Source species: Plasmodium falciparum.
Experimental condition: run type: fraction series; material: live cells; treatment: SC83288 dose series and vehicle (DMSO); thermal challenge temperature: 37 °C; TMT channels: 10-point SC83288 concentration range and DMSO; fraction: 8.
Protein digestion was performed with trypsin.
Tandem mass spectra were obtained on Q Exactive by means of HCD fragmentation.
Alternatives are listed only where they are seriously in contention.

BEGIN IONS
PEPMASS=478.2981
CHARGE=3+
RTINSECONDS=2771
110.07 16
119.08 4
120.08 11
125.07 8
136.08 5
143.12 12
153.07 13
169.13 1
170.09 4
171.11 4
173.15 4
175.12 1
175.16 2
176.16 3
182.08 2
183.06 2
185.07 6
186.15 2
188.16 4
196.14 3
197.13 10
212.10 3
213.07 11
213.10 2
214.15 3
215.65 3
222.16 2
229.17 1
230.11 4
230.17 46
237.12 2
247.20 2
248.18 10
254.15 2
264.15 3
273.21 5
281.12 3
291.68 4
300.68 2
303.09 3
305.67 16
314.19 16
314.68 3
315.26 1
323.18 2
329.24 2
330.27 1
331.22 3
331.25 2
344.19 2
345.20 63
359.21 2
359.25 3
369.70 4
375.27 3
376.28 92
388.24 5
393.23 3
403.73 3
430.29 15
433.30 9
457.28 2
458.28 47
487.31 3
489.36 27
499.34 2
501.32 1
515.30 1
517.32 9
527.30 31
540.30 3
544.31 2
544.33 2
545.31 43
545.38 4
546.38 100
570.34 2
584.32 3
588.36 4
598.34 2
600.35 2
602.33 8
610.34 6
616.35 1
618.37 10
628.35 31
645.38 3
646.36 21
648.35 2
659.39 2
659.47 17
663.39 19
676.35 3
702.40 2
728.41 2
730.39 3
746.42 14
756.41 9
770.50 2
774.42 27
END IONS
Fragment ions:
376.28,y1
489.36,y2
546.38,y3
659.47,y4
345.20,b1
458.28,b2
545.31,b3
646.36,b4
774.42,b5
359.25,y1-NH3
770.50,y5-NH3
527.30,b3-H2O
628.35,b4-H2O
756.41,b5-H2O
430.29,a2
517.32,a3
618.37,a4
746.42,a5
143.12,IG-CO internal
171.11,IG internal
212.10,TQ-H2O internal
230.11,TQ internal
230.17,intact tag
Suggested sequence: [+229.1629]-DLSTQIGLK[+229.1629]
Chance of being right: 0.99
Molecular formula: C58[13C]8H115N13[15N]2O19
Neutral mass: 1431.872 Da
Stretches of unproven order: none